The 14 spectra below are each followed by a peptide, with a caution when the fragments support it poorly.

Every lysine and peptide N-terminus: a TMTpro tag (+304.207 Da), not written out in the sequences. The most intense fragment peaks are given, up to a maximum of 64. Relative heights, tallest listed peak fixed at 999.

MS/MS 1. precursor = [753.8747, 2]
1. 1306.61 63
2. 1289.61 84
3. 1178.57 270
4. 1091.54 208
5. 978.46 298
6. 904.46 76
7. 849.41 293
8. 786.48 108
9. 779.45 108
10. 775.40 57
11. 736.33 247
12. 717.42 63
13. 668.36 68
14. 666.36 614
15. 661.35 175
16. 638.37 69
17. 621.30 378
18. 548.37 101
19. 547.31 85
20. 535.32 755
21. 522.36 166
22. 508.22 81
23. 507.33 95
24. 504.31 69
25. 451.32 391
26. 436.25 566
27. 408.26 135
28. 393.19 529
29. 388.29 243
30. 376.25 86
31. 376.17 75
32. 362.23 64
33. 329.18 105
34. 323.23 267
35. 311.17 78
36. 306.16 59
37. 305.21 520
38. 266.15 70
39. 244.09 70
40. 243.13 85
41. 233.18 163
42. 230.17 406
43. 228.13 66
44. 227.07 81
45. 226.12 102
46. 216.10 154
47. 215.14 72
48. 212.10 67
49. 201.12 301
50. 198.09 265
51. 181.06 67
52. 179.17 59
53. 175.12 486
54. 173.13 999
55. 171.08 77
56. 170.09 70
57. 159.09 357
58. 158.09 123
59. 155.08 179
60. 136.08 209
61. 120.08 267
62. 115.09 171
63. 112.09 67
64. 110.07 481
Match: not identified

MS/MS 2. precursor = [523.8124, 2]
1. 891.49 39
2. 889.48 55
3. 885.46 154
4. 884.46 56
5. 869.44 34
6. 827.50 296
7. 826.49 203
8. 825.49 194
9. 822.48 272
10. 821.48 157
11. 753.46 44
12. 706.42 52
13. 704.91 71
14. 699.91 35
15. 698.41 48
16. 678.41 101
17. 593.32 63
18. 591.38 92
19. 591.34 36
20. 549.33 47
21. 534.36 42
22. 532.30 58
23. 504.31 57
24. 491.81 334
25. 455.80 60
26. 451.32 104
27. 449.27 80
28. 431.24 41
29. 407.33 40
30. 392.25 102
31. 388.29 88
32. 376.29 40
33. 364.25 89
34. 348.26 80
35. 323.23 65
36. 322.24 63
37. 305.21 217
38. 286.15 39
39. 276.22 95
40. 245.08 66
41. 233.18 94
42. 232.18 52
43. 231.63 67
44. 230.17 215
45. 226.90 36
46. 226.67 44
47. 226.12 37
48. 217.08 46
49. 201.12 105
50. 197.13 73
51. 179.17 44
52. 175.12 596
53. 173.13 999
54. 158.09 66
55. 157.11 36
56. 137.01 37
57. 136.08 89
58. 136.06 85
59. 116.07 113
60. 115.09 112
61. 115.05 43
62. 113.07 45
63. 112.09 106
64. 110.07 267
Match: unassigned

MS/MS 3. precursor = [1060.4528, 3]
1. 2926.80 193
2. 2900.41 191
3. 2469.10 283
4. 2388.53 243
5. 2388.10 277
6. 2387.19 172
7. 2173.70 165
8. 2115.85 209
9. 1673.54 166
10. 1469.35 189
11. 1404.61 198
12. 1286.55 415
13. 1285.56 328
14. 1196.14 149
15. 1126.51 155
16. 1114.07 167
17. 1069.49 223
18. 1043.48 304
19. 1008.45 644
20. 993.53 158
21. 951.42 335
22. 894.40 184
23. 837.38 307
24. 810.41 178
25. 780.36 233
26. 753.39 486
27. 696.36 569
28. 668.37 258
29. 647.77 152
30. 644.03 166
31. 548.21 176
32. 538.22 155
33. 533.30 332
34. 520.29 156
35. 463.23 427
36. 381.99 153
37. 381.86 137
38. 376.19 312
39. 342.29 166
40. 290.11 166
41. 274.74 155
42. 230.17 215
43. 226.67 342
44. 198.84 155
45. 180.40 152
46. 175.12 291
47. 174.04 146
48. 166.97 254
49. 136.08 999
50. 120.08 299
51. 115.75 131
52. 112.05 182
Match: unassigned

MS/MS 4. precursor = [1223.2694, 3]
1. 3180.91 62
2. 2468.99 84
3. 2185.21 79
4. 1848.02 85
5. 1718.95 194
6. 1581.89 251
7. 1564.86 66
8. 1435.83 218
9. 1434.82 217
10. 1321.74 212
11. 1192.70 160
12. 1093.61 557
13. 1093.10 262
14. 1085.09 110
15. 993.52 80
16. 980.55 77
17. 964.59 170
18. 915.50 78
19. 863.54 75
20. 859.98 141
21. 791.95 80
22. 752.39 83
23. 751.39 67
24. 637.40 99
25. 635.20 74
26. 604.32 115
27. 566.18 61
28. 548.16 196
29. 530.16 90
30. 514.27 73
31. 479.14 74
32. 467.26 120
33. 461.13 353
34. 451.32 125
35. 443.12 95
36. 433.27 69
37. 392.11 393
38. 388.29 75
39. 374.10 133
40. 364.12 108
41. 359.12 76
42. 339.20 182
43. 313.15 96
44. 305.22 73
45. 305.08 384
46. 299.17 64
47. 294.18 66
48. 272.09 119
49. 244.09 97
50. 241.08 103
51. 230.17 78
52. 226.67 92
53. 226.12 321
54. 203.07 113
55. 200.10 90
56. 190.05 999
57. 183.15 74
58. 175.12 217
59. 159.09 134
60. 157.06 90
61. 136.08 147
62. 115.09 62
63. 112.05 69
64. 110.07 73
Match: not identified

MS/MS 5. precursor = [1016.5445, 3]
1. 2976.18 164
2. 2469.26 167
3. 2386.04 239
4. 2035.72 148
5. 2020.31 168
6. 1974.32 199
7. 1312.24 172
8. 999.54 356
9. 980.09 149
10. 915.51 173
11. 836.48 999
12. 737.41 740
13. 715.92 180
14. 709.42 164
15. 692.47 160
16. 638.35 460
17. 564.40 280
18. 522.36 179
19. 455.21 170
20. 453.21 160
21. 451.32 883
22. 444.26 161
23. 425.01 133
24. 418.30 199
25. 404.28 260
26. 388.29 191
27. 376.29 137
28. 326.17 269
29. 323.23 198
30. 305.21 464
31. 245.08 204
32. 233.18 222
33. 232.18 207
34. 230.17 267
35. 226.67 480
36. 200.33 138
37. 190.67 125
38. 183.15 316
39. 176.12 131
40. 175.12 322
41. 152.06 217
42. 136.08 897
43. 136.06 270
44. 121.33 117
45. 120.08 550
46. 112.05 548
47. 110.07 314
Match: unknown

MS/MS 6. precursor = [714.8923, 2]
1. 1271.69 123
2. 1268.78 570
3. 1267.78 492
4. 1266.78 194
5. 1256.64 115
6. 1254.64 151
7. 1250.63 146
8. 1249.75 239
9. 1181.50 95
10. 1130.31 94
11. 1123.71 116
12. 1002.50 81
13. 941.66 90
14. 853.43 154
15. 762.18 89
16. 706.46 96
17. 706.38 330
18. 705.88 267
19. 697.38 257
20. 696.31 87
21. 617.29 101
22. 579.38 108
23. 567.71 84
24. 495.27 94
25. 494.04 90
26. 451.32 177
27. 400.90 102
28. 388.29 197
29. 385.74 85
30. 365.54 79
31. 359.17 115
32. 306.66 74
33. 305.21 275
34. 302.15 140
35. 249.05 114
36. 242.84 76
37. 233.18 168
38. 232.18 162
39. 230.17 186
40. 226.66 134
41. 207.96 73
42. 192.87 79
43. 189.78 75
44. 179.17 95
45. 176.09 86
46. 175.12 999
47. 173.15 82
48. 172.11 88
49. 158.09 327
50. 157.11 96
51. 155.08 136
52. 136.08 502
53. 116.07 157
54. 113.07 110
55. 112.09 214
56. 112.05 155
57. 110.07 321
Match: unknown

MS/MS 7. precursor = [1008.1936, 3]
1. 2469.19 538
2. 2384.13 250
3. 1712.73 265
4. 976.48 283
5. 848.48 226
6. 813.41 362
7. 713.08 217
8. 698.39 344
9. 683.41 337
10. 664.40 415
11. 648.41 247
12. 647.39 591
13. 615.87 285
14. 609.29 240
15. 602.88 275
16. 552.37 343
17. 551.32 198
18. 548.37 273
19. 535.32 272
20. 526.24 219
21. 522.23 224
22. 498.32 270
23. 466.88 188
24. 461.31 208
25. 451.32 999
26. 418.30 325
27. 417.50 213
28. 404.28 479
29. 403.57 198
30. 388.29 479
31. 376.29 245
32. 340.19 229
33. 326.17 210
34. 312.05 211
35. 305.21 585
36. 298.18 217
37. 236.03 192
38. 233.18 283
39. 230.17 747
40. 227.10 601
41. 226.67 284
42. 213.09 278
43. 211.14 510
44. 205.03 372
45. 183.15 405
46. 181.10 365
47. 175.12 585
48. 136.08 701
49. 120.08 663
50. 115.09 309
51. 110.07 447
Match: VYMDYNATTPLEPEVIQAMTK
Probability correct: 0.90
Could also be: none close
Precursor mass error: -3.3 ppm; Explained intensity: 28%
Ions assigned:
1. 2469.19 538 ?
2. 2384.13 250 ?
3. 1712.73 265 ?
4. 976.48 283 b5+
5. 848.48 226 ?
6. 813.41 362 b4+
7. 713.08 217 ?
8. 698.39 344 b3+
9. 683.41 337 y3+
10. 664.40 415 ?
11. 648.41 247 ?
12. 647.39 591 ?
13. 615.87 285 ?
14. 609.29 240 ?
15. 602.88 275 ?
16. 552.37 343 y2+
17. 551.32 198 ?
18. 548.37 273 ?
19. 535.32 272 ?
20. 526.24 219 ?
21. 522.23 224 ?
22. 498.32 270 ?
23. 466.88 188 ?
24. 461.31 208 ?
25. 451.32 999 y1+
26. 418.30 325 ?
27. 417.50 213 ?
28. 404.28 479 b1+
29. 403.57 198 ?
30. 388.29 479 ?
31. 376.29 245 a1+
32. 340.19 229 internal PLE
33. 326.17 210 internal PEV
34. 312.05 211 ?
35. 305.21 585 whole tag
36. 298.18 217 ?
37. 236.03 192 ?
38. 233.18 283 ?
39. 230.17 747 ?
40. 227.10 601 ?
41. 226.67 284 ?
42. 213.09 278 ?
43. 211.14 510 ?
44. 205.03 372 ?
45. 183.15 405 ?
46. 181.10 365 ?
47. 175.12 585 ?
48. 136.08 701 Y immonium
49. 120.08 663 ?
50. 115.09 309 ?
51. 110.07 447 ?

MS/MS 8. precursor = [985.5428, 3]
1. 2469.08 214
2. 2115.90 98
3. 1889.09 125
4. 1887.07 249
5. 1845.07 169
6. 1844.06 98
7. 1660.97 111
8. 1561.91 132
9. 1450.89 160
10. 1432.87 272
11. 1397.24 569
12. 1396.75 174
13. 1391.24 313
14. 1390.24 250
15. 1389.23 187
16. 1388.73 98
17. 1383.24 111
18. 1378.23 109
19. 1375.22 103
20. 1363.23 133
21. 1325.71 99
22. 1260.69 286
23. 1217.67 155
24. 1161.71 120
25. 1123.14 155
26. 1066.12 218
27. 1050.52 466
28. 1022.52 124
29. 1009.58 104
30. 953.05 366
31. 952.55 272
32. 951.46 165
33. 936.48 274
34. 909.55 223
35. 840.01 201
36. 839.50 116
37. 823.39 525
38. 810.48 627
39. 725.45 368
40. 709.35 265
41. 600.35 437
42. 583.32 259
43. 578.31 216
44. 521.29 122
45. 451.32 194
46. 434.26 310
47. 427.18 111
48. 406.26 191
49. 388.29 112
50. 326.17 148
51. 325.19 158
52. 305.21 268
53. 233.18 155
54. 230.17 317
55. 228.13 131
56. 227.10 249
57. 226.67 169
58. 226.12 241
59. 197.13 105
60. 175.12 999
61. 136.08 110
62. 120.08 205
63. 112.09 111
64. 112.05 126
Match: TDGYIKYDLVQLM[Oxidation]ALFFHR
Probability correct: 0.55
Could also be: none close
Ions assigned:
1. 2469.08 214 ?
2. 2115.90 98 ?
3. 1889.09 125 ?
4. 1887.07 249 b11-H2O+
5. 1845.07 169 ?
6. 1844.06 98 ?
7. 1660.97 111 ?
8. 1561.91 132 ?
9. 1450.89 160 ?
10. 1432.87 272 ?
11. 1397.24 569 ?
12. 1396.75 174 ?
13. 1391.24 313 ?
14. 1390.24 250 ?
15. 1389.23 187 ?
16. 1388.73 98 ?
17. 1383.24 111 ?
18. 1378.23 109 ?
19. 1375.22 103 ?
20. 1363.23 133 ?
21. 1325.71 99 ?
22. 1260.69 286 ?
23. 1217.67 155 y17++
24. 1161.71 120 ?
25. 1123.14 155 ?
26. 1066.12 218 ?
27. 1050.52 466 ?
28. 1022.52 124 ?
29. 1009.58 104 b12++
30. 953.05 366 ?
31. 952.55 272 ?
32. 951.46 165 ?
33. 936.48 274 ?
34. 909.55 223 ?
35. 840.01 201 ?
36. 839.50 116 ?
37. 823.39 525 ?
38. 810.48 627 ?
39. 725.45 368 ?
40. 709.35 265 ?
41. 600.35 437 ?
42. 583.32 259 ?
43. 578.31 216 b3+
44. 521.29 122 b2+
45. 451.32 194 ?
46. 434.26 310 ?
47. 427.18 111 ?
48. 406.26 191 b1+
49. 388.29 112 ?
50. 326.17 148 ?
51. 325.19 158 ?
52. 305.21 268 whole tag
53. 233.18 155 ?
54. 230.17 317 ?
55. 228.13 131 ?
56. 227.10 249 ?
57. 226.67 169 ?
58. 226.12 241 ?
59. 197.13 105 ?
60. 175.12 999 y1+
61. 136.08 110 Y immonium
62. 120.08 205 F immonium
63. 112.09 111 R-NH3 immonium
64. 112.05 126 ?

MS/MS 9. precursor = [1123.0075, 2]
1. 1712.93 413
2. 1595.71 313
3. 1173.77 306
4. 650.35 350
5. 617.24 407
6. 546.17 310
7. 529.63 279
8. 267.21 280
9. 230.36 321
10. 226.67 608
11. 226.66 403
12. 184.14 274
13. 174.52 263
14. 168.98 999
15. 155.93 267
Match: SNSGPYRGGYGGGGGYGGSSF
Probability correct: 0.60
Could also be: none close
Ions assigned:
1. 1712.93 413 ?
2. 1595.71 313 y17+
3. 1173.77 306 ?
4. 650.35 350 b4+
5. 617.24 407 ?
6. 546.17 310 ?
7. 529.63 279 ?
8. 267.21 280 ?
9. 230.36 321 ?
10. 226.67 608 ?
11. 226.66 403 ?
12. 184.14 274 ?
13. 174.52 263 ?
14. 168.98 999 ?
15. 155.93 267 ?

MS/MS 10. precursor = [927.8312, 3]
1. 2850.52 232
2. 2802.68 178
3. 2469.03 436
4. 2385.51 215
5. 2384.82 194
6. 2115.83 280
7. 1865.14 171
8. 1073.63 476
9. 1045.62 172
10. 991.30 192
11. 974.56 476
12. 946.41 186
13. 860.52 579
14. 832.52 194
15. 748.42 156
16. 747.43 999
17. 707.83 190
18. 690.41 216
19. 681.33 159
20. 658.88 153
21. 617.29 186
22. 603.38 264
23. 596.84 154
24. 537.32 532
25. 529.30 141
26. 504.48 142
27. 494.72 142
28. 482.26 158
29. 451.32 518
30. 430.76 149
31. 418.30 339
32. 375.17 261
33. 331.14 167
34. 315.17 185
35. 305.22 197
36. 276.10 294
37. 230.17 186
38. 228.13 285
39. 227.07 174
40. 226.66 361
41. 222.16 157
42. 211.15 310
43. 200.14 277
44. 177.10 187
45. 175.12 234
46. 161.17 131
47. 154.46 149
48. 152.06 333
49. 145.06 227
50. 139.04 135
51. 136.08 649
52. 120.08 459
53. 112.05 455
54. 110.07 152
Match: not identified

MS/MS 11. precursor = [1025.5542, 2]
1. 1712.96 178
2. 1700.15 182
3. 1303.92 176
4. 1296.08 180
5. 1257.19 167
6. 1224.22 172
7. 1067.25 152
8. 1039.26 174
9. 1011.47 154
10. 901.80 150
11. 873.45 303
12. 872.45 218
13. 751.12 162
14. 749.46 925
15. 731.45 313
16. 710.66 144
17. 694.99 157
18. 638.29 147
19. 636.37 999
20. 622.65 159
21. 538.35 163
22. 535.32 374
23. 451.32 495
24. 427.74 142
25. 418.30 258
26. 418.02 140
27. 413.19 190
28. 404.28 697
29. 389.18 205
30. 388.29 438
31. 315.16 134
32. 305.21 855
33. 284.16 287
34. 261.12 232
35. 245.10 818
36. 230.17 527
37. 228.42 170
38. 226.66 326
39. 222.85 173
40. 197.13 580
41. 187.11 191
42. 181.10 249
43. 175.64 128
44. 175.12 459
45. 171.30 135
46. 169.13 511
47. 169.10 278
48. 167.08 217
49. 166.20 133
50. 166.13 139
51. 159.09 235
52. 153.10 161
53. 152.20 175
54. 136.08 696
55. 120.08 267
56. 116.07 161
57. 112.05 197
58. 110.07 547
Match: no confident match

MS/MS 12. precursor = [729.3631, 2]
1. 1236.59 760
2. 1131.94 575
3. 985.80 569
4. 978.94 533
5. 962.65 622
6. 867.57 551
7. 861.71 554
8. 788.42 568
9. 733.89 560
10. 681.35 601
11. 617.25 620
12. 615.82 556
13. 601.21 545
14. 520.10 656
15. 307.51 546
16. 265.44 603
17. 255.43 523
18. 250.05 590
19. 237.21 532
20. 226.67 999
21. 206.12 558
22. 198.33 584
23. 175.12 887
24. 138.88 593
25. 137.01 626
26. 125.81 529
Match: no reliable match

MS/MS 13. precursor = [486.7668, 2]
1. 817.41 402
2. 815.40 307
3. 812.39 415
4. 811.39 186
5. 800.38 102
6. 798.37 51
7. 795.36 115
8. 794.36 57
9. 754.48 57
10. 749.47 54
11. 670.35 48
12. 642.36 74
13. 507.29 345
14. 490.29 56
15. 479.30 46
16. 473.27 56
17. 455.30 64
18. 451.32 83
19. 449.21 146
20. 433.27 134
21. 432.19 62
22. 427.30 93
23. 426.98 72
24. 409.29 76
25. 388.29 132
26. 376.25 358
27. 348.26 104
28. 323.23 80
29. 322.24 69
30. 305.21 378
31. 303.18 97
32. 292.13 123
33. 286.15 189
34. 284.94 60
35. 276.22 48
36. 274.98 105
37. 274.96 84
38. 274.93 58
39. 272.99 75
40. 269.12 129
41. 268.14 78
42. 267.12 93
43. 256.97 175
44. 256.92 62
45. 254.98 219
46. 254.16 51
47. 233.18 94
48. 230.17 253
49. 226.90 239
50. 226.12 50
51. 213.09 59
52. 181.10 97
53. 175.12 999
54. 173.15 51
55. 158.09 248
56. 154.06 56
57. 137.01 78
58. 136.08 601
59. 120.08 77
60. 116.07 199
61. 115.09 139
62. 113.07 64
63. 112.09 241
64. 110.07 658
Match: none found

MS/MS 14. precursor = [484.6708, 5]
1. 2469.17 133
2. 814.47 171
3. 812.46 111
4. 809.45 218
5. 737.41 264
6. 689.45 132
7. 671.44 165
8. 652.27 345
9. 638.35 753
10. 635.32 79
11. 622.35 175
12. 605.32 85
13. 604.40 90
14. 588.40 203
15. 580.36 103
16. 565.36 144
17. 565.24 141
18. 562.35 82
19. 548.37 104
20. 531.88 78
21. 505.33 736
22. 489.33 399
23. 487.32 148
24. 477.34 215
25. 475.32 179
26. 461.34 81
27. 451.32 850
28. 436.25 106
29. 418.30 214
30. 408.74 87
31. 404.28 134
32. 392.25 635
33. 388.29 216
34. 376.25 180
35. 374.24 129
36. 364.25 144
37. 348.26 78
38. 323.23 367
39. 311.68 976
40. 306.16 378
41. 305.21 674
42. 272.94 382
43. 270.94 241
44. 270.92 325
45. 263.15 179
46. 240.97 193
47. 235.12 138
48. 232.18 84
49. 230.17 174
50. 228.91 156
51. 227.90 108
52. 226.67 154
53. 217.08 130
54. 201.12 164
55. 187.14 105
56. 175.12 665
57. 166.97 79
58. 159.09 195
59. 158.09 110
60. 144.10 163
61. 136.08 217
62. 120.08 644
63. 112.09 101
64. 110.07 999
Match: unknown

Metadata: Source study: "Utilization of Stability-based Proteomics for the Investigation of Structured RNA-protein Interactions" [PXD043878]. The sample was sourced from Homo sapiens. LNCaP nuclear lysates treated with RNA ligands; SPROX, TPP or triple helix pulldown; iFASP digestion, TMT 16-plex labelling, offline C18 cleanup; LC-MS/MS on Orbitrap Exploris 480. The sample: strain: LNCaP; material: nuclear lysate. Enzyme used for proteolysis: trypsin. Acquisition: HCD on Orbitrap Exploris 480.